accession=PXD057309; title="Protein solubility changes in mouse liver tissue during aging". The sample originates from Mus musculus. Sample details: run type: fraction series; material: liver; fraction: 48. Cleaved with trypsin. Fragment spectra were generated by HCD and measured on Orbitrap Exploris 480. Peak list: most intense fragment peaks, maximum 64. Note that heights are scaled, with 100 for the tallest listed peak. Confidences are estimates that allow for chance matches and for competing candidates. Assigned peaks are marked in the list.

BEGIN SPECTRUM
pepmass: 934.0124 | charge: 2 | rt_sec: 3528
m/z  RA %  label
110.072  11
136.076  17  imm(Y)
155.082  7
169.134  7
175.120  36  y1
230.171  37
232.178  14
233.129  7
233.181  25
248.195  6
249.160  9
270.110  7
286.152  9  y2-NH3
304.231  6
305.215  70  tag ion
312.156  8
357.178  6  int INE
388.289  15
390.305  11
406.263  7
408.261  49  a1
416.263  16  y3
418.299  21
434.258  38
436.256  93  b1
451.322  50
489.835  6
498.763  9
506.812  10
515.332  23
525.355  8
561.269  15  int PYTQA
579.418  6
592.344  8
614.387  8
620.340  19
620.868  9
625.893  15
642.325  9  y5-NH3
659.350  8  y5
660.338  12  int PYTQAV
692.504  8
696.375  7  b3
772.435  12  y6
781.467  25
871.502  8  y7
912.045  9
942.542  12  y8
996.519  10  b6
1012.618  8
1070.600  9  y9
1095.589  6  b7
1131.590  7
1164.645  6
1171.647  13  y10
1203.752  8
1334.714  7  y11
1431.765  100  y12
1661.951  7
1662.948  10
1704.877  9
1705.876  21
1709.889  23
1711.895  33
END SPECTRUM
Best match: [TMTpro]-MPYTQAVINEIQR, 99%
Modified residues: a TMTpro tag on the N-terminus
Mass error: +5.8 ppm
Intensity explained: 47%
Protein match: Cytochrome P450 2A12 (Cyp2a12, P56593)
Location: 347-359
Taxon: Mus musculus
Neutral mass: 1866.010 Da
Order taken from the database: N9-E10, I11-Q12